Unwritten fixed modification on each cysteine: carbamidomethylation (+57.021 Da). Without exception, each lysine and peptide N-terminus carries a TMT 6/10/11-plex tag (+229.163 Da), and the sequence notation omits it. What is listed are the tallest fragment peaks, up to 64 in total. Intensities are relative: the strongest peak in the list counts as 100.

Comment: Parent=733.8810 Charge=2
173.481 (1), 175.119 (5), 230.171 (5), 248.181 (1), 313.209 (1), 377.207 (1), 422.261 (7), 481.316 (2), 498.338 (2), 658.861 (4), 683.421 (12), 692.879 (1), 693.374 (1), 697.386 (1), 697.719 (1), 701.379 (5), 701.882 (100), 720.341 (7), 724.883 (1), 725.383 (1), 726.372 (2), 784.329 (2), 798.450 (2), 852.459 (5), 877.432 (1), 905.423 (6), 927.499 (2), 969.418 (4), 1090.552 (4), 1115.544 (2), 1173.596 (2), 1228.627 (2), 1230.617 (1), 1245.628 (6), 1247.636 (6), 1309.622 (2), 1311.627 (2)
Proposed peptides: {"M(+15.99)YEDGQPLIR": "99%"}
Monoisotopic mass: 1465.7438 Da
Bonds covered: 6 of 9
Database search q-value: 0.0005
Residues whose order the peaks leave open: G5-Q6, P7-I9
Peak labels:
* 701.882 = precursor-CH4SO 2+
* 683.421 = y6
* 720.341 = b4-CH4SO
* 905.423 = b6-CH4SO
* 175.119 = y1
* 230.171 = intact tag
* 969.418 = b6
* 1090.552 = y9
* 798.450 = y7
* 481.316 = y4-NH3
* 784.329 = b4
* 927.499 = y8
* 498.338 = y4
* 725.383 = precursor-H2O 2+ iso1
* 724.883 = precursor-H2O 2+
* 377.207 = b1

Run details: The biological material was derived from Chlamydomonas reinhardtii. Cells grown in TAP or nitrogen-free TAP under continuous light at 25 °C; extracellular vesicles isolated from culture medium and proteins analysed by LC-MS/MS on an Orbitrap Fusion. Recorded for this sample: material: extracellular vesicles from culture medium. Digested with trypsin. The peptide ions were fragmented by HCD; the mass spectrometer was Orbitrap Fusion.